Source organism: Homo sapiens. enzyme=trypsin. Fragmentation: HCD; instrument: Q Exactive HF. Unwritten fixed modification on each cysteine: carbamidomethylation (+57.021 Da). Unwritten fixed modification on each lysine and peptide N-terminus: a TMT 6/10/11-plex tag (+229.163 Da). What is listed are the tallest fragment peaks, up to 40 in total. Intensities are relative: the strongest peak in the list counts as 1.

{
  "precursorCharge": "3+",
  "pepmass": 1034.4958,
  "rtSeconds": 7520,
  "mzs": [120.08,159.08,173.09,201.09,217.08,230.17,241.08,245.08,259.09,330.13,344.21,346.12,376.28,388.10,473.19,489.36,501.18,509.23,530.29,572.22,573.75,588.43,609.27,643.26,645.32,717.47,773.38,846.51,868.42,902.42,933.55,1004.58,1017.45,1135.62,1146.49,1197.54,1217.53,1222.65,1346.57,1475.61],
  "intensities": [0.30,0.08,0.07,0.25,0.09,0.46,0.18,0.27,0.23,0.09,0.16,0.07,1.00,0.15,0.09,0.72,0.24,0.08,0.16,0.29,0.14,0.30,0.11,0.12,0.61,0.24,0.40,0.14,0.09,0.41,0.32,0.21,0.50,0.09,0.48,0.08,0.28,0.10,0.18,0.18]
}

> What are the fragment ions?
| m/z | ion |
|---|---|
| 376.28 | y1 |
| 489.36 | y2 |
| 588.43 | y3 |
| 717.47 | y4 |
| 846.51 | y5 |
| 933.55 | y6 |
| 1004.58 | y7 |
| 1135.62 | y8 |
| 1222.65 | y9 |
| 344.21 | b1 |
| 530.29 | b2 |
| 645.32 | b3 |
| 773.38 | b4 |
| 902.42 | b5 |
| 1017.45 | b6 |
| 1146.49 | b7 |
| 1217.53 | b8 |
| 1346.57 | b9 |
| 1475.61 | b10 |
| 159.08 | int. GT |
| 173.09 | int. EA-CO |
| 201.09 | int. EA |
| 217.08 | int. SE |
| 241.08 | int. EE-H2O |
| 245.08 | int. ED |
| 259.09 | int. EE |
| 330.13 | int. EAE |
| 346.12 | int. SEE |
| 120.08 | Imm-F |
| 230.17 | intact tag |

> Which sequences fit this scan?
NWDQEDEAEEVGTFSMASEEVLK (0.99)

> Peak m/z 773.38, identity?
The annotation at m/z 773.38 is b4, which stands for the first 4 residues (NWDQ), charge 1+.

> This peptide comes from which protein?
Nuclear pore complex protein Nup50 (NUP50, Q9UKX7), residues 14 to 36.